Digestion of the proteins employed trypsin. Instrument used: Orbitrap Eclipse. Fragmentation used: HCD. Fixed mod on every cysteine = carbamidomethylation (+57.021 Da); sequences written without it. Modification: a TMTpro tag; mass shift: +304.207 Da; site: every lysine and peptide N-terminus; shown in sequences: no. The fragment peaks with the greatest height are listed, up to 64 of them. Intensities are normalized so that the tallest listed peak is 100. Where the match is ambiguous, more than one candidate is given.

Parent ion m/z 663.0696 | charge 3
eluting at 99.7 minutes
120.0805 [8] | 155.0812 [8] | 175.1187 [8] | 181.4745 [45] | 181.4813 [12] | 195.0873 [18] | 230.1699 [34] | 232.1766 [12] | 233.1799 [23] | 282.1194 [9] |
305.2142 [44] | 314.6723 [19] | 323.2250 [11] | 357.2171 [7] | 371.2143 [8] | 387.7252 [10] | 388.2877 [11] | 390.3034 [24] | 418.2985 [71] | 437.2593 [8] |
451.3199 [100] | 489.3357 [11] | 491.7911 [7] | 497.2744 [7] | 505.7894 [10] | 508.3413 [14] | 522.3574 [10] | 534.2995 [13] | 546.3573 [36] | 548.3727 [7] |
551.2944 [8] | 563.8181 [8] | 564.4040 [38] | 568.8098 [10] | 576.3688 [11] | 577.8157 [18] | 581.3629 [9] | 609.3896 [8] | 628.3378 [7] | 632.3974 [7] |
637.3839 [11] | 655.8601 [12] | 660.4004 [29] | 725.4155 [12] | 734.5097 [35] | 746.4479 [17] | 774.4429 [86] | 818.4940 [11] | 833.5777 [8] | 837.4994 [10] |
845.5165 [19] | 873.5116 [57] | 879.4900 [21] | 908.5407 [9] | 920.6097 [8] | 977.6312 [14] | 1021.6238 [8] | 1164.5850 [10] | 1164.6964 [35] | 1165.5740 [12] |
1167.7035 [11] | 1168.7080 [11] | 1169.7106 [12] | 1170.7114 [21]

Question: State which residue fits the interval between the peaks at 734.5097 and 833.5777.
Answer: With a residue mass of 99.0684, valine (V) matches the gap of 99.0680.

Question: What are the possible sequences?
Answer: LQNNVHGSVGIIK
How sure: confident

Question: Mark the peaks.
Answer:
| m/z | ion |
|---|---|
| 195.0873 | internal HG |
| 282.1194 | internal HGS |
| 305.2142 | whole tag |
| 390.3034 | a1 |
| 418.2985 | b1 |
| 451.3199 | y1 |
| 497.2744 | b6-NH3^2 |
| 505.7894 | b6^2 |
| 534.2995 | b7^2 |
| 546.3573 | b2 |
| 564.4040 | y2 |
| 568.8098 | b8-H2O^2 |
| 577.8157 | b8^2 |
| 655.8601 | b10^2 |
| 660.4004 | b3 |
| 734.5097 | y4 |
| 746.4479 | a4 |
| 774.4429 | b4 |
| 833.5777 | y5 |
| 845.5165 | a5 |
| 873.5116 | b5 |
| 920.6097 | y6 |
| 977.6312 | y7 |